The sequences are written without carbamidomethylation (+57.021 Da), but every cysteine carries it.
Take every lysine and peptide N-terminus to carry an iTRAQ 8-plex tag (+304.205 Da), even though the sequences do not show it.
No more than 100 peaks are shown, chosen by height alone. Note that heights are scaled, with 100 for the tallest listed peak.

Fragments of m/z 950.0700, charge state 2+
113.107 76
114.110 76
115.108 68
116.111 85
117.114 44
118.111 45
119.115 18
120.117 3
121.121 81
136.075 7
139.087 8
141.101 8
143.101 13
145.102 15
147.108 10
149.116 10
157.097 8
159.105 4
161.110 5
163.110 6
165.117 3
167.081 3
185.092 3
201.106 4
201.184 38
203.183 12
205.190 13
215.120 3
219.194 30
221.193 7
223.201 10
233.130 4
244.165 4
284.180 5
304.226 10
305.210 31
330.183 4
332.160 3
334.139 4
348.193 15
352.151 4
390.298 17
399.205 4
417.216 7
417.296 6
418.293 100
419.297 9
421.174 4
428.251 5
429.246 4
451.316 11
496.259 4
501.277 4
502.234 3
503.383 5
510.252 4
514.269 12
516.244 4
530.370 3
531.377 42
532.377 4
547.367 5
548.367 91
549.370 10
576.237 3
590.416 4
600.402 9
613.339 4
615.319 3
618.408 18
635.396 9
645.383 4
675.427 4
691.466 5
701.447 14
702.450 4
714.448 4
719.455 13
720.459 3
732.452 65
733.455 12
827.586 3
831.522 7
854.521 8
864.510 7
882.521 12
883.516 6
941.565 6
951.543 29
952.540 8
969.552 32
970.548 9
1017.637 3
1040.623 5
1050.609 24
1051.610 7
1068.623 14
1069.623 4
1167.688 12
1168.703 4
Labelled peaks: 451.316 y1 +K | 548.367 y2 +P | 635.396 y3 +S | 732.452 y4 +P | 831.522 y5 +V | 418.293 b1 +I | 531.377 b2 +L | 618.408 b3 +S | 719.455 b4 +T | 882.521 b5 +Y | 969.552 b6 +S | 1068.623 b7 +V | 1167.688 b8 +V | 714.448 y4-H2O | 600.402 b3-H2O | 701.447 b4-H2O | 864.510 b5-H2O | 1050.609 b7-H2O | 390.298 a1 | 503.383 a2 | 590.416 a3 | 691.466 a4 | 854.521 a5 | 1040.623 a7 | 941.565 precursor-NH3²⁺ | 157.097 PS-CO internal | 167.081 PS-H2O internal | 185.092 PS internal | 334.139 STY-H2O internal | 352.151 STY internal | 136.075 imm. Y | 305.210 cleaved tag | 113.107 tag reporter | 114.110 tag reporter | 115.108 tag reporter | 116.111 tag reporter | 117.114 tag reporter | 118.111 tag reporter | 119.115 tag reporter | 120.117 tag reporter | 121.121 tag reporter | 419.297 b1 isotope | 532.377 b2 isotope | 549.370 y2 isotope | 702.450 b4-H2O isotope | 720.459 b4 isotope | 733.455 y4 isotope | 970.548 b6 isotope | 1051.610 b7-H2O isotope | 1069.623 b7 isotope
Ranked matches:
1) ILSTYSVVPSPK [secure]
Mods: only the fixed ones; Theoretical neutral mass: 1898.1338 Da; Explained intensity: 75%; Stretches of unproven order: none

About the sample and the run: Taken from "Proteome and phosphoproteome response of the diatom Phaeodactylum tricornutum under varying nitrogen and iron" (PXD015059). Derived from Phaeodactylum tricornutum. Peptides were produced with trypsin as the protease. The spectra were recorded on LTQ Orbitrap Velos.